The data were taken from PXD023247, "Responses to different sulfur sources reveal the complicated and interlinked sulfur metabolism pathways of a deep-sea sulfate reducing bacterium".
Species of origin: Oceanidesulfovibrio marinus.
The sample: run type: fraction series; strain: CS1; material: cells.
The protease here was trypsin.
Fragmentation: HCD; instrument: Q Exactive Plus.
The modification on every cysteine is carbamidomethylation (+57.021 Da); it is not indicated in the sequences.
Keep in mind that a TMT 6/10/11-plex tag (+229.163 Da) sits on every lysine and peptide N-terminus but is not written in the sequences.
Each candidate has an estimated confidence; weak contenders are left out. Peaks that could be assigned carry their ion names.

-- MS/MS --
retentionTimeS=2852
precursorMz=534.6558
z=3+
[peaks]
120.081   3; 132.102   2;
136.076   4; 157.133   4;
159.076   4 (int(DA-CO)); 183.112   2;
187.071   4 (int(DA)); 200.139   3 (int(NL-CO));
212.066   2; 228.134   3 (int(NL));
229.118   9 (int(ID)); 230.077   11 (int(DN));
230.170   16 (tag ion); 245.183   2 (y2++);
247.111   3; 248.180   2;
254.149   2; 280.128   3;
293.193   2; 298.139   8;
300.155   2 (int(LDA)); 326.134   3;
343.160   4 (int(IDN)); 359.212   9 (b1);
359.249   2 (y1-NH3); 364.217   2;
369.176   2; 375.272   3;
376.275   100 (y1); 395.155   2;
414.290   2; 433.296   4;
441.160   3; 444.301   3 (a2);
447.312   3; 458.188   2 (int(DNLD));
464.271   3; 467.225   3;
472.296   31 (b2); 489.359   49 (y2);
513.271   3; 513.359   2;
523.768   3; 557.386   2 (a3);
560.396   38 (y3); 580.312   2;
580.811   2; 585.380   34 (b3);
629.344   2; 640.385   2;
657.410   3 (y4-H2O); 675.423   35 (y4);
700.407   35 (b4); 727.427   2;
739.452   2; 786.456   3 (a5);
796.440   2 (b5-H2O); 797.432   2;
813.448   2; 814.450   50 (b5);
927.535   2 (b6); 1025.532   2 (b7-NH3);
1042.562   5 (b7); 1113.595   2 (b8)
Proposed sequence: EIIDNLDALK
Match confidence: near certain
Other contenders: -
Elemental formula: C66[13C]8H126N14[15N]2O22 | Precursor mass error: +0.9 ppm | Explained intensity: 83% | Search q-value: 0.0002 | Protein match: Ribose 5-phosphate isomerase B (rpiB, A0A6P1ZMN2) | Taxon: Oceanidesulfovibrio marinus | Stretches of unproven order: none